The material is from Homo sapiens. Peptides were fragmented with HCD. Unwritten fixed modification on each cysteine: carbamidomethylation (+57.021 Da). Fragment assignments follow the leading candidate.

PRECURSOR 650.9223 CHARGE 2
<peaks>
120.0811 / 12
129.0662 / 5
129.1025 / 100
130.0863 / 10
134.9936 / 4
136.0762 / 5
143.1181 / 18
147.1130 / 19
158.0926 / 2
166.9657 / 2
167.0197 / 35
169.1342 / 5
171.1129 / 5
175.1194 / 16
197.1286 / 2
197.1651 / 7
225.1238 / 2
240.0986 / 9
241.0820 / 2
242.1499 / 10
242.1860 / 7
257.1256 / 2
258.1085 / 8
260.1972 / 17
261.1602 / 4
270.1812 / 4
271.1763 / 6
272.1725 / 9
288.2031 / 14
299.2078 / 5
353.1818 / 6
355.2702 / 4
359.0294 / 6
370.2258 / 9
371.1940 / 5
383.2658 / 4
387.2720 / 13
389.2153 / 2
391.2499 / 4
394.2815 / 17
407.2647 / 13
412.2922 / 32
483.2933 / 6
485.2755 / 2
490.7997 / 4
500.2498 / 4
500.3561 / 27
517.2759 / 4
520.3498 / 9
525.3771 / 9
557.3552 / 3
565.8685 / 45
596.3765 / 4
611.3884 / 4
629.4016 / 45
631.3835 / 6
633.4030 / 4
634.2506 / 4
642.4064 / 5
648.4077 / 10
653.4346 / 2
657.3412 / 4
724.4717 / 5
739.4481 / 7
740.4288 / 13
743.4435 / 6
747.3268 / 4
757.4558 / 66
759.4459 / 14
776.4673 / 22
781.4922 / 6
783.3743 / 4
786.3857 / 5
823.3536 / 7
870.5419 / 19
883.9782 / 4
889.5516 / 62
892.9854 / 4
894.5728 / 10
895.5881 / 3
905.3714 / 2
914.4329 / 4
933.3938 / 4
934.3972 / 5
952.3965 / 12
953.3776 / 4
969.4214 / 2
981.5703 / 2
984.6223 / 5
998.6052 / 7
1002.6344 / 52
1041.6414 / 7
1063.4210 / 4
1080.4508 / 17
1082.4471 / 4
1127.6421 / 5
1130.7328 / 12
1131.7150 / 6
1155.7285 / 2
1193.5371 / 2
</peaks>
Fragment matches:
y1: 147.1130
y2: 260.1972
y3: 407.2647
y4: 520.3498
y5: 648.4077
y6: 776.4673
y7: 889.5516
y8: 1002.6344
y9: 1130.7328
y9^2: 565.8685
b1: 171.1129
b2: 299.2078
b3: 412.2922
b4: 525.3771
b5: 653.4346
b6: 781.4922
b6^2: 391.2499
b7: 894.5728
b8: 1041.6414
y1-H2O: 129.1025
y1-NH3: 130.0863
y2-H2O: 242.1860
y5-NH3: 631.3835
y6-NH3: 759.4459
y9-NH3^2: 557.3552
b3-H2O: 394.2815
a1: 143.1181
p-NH3^2: 642.4064
int. KLL: 355.2702
int. QLF: 389.2153
int. LLQQ: 483.2933
int. QQLF: 517.2759
imm(F): 120.0811
Best hit: (ac)-KKLLQQLFLK, 0.98
Chemical formula: C63H109N15O14
Monoisotopic mass: 1299.8278 Da
Source protein: BRCA2 and CDKN1A-interacting protein (BCCIP, Q9P287)
Organism: Homo sapiens
Order not shown by the fragments: none